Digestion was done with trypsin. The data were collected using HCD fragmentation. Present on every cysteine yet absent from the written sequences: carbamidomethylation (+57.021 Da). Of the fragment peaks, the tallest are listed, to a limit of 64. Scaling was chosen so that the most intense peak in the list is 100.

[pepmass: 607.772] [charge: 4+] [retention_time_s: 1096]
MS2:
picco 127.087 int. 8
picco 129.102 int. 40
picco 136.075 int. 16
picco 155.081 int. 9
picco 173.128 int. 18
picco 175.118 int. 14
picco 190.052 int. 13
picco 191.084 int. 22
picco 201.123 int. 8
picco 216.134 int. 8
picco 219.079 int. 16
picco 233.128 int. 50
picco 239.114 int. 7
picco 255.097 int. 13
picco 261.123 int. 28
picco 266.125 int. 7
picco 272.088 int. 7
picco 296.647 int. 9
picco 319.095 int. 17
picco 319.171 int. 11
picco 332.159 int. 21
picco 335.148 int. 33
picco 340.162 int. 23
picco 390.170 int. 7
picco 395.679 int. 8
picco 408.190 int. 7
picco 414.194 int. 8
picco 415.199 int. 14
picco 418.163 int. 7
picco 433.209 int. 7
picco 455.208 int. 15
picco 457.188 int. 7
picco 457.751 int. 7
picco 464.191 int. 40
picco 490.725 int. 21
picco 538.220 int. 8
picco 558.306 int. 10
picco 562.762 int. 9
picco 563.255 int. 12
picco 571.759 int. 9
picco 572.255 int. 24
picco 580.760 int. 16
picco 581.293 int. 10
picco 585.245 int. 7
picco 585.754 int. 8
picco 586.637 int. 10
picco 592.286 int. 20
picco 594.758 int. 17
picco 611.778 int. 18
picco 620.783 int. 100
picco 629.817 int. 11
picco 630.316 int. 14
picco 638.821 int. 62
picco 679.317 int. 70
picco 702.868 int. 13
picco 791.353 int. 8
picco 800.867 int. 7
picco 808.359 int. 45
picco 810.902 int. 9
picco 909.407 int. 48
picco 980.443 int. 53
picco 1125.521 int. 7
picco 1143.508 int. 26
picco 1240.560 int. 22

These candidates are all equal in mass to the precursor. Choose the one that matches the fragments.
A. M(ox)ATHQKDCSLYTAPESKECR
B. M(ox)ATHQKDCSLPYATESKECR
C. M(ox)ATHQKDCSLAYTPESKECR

Which one? B, M(ox)ATHQKDCSLPYATESKECR.

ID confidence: almost certain
Marked peaks:
- y(1), 175.118
- y(2), 335.148
- y(3), 464.191
- y(4), 592.286
- y(4)^2, 296.647
- y(5), 679.317
- y(5)^2, 340.162
- y(6), 808.359
- y(7), 909.407
- y(7)^2, 455.208
- y(8), 980.443
- y(8)^2, 490.725
- y(9), 1143.508
- y(9)^2, 572.255
- y(10), 1240.560
- y(10)^2, 620.783
- y(10)^3, 414.194
- b(2), 219.079
- b(4), 457.188
- b(5), 585.245
- b(9)^2, 538.220
- b(10)^2, 594.758
- y(6)-18^2, 395.679
- y(9)-18^2, 563.255
- y(10)-18^2, 611.778
- b(2)-64, 155.081
- b(10)-18^2, 585.754
- a(2), 191.084
- int(SL-28), 173.128
- int(SL), 201.123
- int(SK), 216.134
- int(PY-28), 233.128
- int(TH), 239.114
- int(PY), 261.123
- int(HQ), 266.125
- int(PYA), 332.159
- int(PYAT), 433.209
- imm(Y), 136.075